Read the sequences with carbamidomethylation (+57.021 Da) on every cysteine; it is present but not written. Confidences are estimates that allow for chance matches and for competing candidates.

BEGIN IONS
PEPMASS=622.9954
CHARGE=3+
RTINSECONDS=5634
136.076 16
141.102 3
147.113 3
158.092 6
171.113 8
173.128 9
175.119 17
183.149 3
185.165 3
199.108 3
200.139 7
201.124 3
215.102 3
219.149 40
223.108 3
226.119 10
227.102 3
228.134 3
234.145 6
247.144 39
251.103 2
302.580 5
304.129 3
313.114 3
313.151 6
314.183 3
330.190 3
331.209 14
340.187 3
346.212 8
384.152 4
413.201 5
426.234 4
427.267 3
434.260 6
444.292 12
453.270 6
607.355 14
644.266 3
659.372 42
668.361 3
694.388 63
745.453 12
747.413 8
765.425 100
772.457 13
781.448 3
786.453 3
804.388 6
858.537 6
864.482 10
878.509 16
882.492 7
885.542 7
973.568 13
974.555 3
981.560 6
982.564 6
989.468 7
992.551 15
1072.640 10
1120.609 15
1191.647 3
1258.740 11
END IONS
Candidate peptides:
1. VFVAGDSAGANIASYLGVR (99%)
Modified residues: none | Monoisotopic mass: 1865.9636 Da | Explained intensity: 62% | Cleavages seen: 13 of 18 | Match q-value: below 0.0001 | Source protein: Gibberellin receptor GID1L2 (KK1_020579, A0A151UAN3) | Protein positions: 218-236 | Precursor neutral mass: 1865.964 Da | Order not fixed by the main ion series: V1-F2, A4-S7, G17-V18
Annotation: immonium Y = 136.076; y_1-NH3 = 158.092; VA internal = 171.113; y_1 = 175.119; NI-CO internal = 200.139; a_2 = 219.149; SY-CO internal = 223.108; NI internal = 228.134; b_2 = 247.144; SY internal = 251.103; y_3-NH3 = 314.183; y_3 = 331.209; b_3 = 346.212; y_4-NH3 = 427.267; y_4 = 444.292; y_5 = 607.355; y_6 = 694.388; y_7-H2O = 747.413; y_7 = 765.425; b_9 = 804.388; y_8 = 878.509; b_11 = 989.468; y_9 = 992.551; y_11 = 1120.609; y_12 = 1191.647
Likely co-fragmented peptide: AEKPELLTVILPQSLSK (3+), giving y_1 = 147.113; y_2 = 234.145; b_4 = 426.234; y_4 = 434.260; y_6 = 659.372; b_6 = 668.361; y_7 = 772.457; b_7 = 781.448; b_8 = 882.492; y_8 = 885.542; b_9 = 981.560

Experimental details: The sample was obtained from Cajanus cajan. Experimental condition: material: leaf. Cleaved with trypsin. The instrument in this experiment was Q Exactive HF.